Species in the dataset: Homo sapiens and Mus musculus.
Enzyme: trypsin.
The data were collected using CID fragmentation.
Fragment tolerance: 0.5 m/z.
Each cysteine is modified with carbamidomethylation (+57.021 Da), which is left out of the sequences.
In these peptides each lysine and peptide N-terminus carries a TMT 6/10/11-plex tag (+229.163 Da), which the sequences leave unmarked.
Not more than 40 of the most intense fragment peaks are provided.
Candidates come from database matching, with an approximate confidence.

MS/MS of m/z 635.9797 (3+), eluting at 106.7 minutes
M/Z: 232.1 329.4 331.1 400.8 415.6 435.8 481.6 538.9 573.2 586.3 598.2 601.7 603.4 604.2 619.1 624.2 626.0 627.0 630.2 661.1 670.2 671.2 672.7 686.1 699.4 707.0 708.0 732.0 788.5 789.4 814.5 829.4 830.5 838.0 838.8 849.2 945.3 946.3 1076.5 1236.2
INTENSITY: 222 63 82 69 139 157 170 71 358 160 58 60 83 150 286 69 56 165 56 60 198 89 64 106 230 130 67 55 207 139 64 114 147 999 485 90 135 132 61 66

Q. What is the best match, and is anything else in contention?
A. ELESCIDCPELVGR
Confidence: 99%

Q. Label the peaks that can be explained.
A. [(232.1, "y_2"), (331.1, "y_3"), (573.2, "y_5"), (670.2, "y_6"), (415.6, "y_7²⁺"), (945.3, "y_8"), (1076.5, "b_7"), (538.9, "b_7²⁺"), (619.1, "b_8²⁺"), (732.0, "b_10²⁺"), (788.5, "b_11²⁺"), (838.0, "b_12²⁺"), (830.5, "y_7 or b_5-H2O"), (630.2, "p-H2O³⁺"), (671.2, "y_6+i")]

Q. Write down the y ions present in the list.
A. y2, y3, y5, y6, y7 and y8.

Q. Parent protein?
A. Guanine nucleotide exchange factor DBS (Mcf2l, E9PXE2, Mus musculus), residues 670 to 683.

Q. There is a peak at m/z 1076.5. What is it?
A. The signal at m/z 1076.5 is annotated b_7: the first 7 residues (ELESCID), charge 1+.

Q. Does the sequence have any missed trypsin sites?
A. The peptide contains none.